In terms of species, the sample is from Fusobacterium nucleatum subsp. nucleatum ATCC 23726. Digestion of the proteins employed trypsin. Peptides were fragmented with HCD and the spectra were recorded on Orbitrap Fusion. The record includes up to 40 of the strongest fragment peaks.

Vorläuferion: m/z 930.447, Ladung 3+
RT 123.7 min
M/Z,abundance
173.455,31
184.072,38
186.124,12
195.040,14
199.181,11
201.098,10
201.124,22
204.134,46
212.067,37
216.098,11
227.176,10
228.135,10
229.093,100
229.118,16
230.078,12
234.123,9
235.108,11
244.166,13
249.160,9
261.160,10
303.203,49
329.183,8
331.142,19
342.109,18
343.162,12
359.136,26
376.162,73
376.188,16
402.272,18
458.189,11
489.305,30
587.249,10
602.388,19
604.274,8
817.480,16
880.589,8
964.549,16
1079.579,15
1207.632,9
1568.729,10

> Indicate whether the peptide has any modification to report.
The answer is no.

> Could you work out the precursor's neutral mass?
It is 2788.319 Da, since (m/z − 1.00728) × 3 gives that value.

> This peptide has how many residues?
The peptide has 24 residues.

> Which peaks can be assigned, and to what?
186.124 [y2-H2O], 201.098 [a2], 201.124 [LS internal], 204.134 [y2], 212.067 [b2-NH3], 216.098 [SQ internal], 228.135 [IN internal], 229.093 [b2], 229.118 [LD internal], 230.078 [ND internal], 235.108 [FS internal], 261.160 [FL internal], 303.203 [y3], 329.183 [SQL internal], 343.162 [DIN internal], 359.136 [b3-NH3], 376.162 [b3], 376.188 [FLD internal], 402.272 [y4], 458.189 [DIND internal], 489.305 [y5], 587.249 [b5-NH3], 602.388 [y6], 604.274 [b5], 817.480 [y8], 964.549 [y9], 1079.579 [y10], 1207.632 [y11], 1568.729 [y14]

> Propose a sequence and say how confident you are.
{"NNFLDINDFKDDMQDFSQLSVVGK": 0.99}

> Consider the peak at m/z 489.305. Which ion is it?
The peak at m/z 489.305 is the ion y5, which here means the last 5 residues (SVVGK), charge 1+.